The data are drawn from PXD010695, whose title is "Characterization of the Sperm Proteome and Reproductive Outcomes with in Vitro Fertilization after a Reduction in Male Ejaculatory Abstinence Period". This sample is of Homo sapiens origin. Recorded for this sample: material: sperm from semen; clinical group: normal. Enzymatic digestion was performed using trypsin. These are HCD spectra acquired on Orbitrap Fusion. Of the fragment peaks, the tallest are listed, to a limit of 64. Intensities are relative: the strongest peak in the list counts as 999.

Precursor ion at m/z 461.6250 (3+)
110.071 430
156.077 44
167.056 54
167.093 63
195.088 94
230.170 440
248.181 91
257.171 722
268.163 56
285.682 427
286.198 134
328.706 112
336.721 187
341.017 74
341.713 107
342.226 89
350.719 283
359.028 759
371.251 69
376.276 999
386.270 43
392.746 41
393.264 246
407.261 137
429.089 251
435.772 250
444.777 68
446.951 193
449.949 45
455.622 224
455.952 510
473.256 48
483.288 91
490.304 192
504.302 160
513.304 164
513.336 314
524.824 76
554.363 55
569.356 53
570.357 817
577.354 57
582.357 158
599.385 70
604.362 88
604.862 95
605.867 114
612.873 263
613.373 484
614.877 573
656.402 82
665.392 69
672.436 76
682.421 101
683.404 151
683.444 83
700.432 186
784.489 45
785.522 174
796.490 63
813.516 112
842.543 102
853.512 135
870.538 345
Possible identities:
  (+229.16)-RGGVTLGHK(+229.16), probability 99%
Mods: a TMT 6/10/11-plex tag on the N-terminus and a TMT 6/10/11-plex tag on K9; Molecular formula: C55[13C]8H109N17[15N]2O15; Calculated mass: 1381.8560 Da; Mass error: -2.0 ppm; Explained intensity: 63%; Bonds covered: 6 of 8; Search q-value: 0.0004; From protein: Sorbitol dehydrogenase (SORD, Q00796); Taxon: Homo sapiens; Observed mass: 1381.853 Da; Residues whose order the peaks leave open: G2-V4
Marked peaks:
mz,ion
110.071,H immonium
167.093,GH-CO internal
195.088,GH internal
230.170,whole tag
257.171,y2^2
285.682,y3^2
341.713,b5-H2O^2
342.226,y4^2
350.719,b5^2
376.276,y1
386.270,b1
392.746,y5^2
407.261,b6^2
435.772,b7^2
455.622,parent-H2O^3
455.952,parent-NH3^3
483.288,b3-NH3
504.302,b8^2
513.336,y2
570.357,y3
582.357,b4-NH3
599.385,b4
672.436,a5
682.421,b5-H2O
683.404,b5-NH3
683.444,y4
700.432,b5
784.489,y5
785.522,a6
796.490,b6-NH3
813.516,b6
842.543,a7
853.512,b7-NH3
870.538,b7